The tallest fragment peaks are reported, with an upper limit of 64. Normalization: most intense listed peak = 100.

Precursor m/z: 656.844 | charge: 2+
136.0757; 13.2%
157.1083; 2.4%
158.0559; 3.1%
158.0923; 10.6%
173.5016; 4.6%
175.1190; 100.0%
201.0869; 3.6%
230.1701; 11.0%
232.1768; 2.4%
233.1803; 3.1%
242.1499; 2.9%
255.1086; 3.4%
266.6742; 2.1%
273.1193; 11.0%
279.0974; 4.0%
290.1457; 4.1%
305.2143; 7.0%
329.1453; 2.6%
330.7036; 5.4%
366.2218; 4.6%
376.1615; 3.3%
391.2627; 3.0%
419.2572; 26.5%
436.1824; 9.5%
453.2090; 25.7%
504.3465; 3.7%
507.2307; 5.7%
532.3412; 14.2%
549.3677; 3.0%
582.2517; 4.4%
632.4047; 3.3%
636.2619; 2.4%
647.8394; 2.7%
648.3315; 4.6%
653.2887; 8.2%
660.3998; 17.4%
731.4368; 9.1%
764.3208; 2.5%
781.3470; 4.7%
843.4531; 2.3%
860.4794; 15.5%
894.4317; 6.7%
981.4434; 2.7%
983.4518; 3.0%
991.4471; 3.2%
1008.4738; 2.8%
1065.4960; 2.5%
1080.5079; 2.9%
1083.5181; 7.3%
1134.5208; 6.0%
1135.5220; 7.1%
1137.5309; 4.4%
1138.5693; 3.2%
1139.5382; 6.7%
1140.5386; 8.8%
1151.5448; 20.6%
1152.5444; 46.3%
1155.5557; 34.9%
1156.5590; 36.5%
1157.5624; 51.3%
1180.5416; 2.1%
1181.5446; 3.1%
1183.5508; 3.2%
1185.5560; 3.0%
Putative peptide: [+304.2071]-NLQAEYDR, 0.99
Chemical formula: C50[13C]7H90N14[15N]2O19
Calculated monoisotopic mass: 1311.6744 Da
Backbone bonds with an ion: 7 of 7
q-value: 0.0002
Species: Rattus norvegicus
Observed mass: 1311.673 Da
Ions assigned: 175.1190 [y1 +R], 290.1457 [y2 +D], 453.2090 [y3 +Y], 582.2517 [y4 +E], 653.2887 [y5 +A], 781.3470 [y6 +Q], 894.4317 [y7 +L], 419.2572 [b1 +[+304.2071]-N], 532.3412 [b2 +L], 660.3998 [b3 +Q], 731.4368 [b4 +A], 860.4794 [b5 +E], 1138.5693 [b7 +YD], 157.1083 [y1-18], 158.0923 [y1-17], 273.1193 [y2-17], 436.1824 [y3-17], 636.2619 [y5-17], 764.3208 [y6-17], 843.4531 [b5-17], 391.2627 [a1], 504.3465 [a2], 632.4047 [a3], 647.8394 [parent-18^2+], 648.3315 [parent-17^2+], 201.0869 [AE internal], 242.1499 [LQ internal], 279.0974 [YD internal], 329.1453 [QAE internal], 136.0757 [immonium Y], 305.2143 [cleaved tag]

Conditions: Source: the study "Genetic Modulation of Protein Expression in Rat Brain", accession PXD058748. In terms of species, the sample is from Rattus norvegicus. The sample: material: whole brain. The digest was prepared with trypsin. MS2 spectra: HCD, acquired on Orbitrap Fusion.